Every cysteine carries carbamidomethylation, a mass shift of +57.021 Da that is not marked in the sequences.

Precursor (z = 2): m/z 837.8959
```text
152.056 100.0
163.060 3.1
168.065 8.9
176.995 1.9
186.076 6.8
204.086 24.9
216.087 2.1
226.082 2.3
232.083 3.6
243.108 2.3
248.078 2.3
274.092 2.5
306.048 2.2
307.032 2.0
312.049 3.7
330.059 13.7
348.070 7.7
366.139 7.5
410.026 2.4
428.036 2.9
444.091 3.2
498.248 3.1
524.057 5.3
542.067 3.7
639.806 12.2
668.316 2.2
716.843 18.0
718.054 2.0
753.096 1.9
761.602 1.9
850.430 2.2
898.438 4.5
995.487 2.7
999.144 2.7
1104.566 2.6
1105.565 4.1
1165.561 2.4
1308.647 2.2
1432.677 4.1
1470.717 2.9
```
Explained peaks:
898.438	y10
995.487	y11
498.248	y11^2
1165.561	y13
639.806	y14^2
668.316	y15^2
1432.677	y16
716.843	y16^2
243.108	b2
226.082	b2-NH3
Match: NQPGP(ox)P(ox)GPP(ox)GPP(ox)GSAGAR
Match confidence: speculative
Runners-up: none

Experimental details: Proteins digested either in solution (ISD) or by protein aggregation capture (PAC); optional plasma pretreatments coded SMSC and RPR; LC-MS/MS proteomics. Protease for the digest: trypsin. The peptide ions were fragmented by HCD.